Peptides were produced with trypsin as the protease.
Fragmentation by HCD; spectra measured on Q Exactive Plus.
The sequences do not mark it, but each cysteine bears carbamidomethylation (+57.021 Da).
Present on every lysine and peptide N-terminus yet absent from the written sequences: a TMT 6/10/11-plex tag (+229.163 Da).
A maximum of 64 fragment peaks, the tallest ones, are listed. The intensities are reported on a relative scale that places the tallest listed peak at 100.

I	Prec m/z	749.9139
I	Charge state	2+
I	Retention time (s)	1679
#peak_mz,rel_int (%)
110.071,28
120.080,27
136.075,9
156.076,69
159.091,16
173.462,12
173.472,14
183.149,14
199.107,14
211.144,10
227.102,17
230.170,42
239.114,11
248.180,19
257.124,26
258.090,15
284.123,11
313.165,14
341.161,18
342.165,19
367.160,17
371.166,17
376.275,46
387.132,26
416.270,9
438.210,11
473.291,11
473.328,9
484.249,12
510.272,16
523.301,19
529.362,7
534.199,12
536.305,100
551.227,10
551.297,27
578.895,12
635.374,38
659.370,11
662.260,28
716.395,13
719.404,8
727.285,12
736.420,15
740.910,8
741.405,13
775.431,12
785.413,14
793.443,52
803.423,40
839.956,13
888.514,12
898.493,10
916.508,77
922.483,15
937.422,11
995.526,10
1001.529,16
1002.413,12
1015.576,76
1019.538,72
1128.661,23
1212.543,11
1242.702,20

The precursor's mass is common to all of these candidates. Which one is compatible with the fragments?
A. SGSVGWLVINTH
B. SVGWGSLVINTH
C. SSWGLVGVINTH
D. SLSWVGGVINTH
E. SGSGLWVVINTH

Answer: B
A count of matched b and y ions gives 9 for A, 13 for B, 8 for C, 8 for D and 8 for E.

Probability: 99%
Ions assigned:
110.071  imm(H)
156.076  y1
159.091  imm(W)
230.170  cleaved tag
239.114  y2-H2O
257.124  y2
371.166  y3
416.270  b2
473.291  b3
484.249  y4
659.370  b4
716.395  b5
740.910  precursor-H2O++
741.405  precursor-NH3++
775.431  a6
785.413  b6-H2O
803.423  b6
888.514  a7
898.493  b7-H2O
916.508  b7
1015.576  b8
1128.661  b9
1242.702  b10